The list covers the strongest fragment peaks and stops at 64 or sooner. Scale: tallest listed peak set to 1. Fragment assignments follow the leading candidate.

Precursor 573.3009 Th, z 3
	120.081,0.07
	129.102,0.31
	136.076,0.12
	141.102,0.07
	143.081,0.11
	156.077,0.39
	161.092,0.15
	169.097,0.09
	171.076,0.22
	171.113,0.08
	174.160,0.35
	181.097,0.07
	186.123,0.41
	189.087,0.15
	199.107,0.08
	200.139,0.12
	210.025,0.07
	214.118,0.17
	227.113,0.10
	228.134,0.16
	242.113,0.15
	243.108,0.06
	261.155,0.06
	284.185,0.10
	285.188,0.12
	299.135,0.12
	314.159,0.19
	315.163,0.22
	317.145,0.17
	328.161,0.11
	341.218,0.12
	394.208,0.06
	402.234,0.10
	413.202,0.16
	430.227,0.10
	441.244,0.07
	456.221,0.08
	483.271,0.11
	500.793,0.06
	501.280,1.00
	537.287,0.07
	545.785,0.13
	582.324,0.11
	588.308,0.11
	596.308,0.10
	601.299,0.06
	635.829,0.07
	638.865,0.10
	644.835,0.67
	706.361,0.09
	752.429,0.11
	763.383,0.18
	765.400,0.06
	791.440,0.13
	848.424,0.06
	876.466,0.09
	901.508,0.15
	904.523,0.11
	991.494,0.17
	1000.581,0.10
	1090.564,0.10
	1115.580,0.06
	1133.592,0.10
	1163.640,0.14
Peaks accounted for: [(156.077, "y1"), (161.092, "a2"), (171.076, "b2-18"), (189.087, "b2"), (227.113, "y2"), (242.113, "b3-18"), (299.135, "b4-18"), (317.145, "b4"), (328.161, "y3"), (402.234, "a5"), (413.202, "int(PTVD)"), (430.227, "b5"), (441.244, "y4"), (545.785, "y10^2"), (596.308, "y11^2"), (635.829, "y12-18^2"), (644.835, "y12^2"), (706.361, "y6"), (763.383, "y7"), (765.400, "y15^2"), (876.466, "y8"), (991.494, "y9"), (1090.564, "y10")]
Peptide: STAGLPTVDLGHQITAH, 99%
Modifications: none
Formula: C74H120N22O25
Explained intensity: 38%
Cleavages seen: 13 of 16
Neutral mass: 1716.881 Da
Termini: one end was not made by the enzyme
Residues whose order the peaks leave open: S1-T2, A3-G4, H12-Q13

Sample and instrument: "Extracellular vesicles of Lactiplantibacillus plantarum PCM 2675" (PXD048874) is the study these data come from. Recorded for this sample: organism: Lactiplantibacillus plantarum; strain: PCM 2675; material: extracellular vesicles; medium: MRS agar. Proteolytic enzyme: trypsin. Mass spectrometer: Q Exactive HF.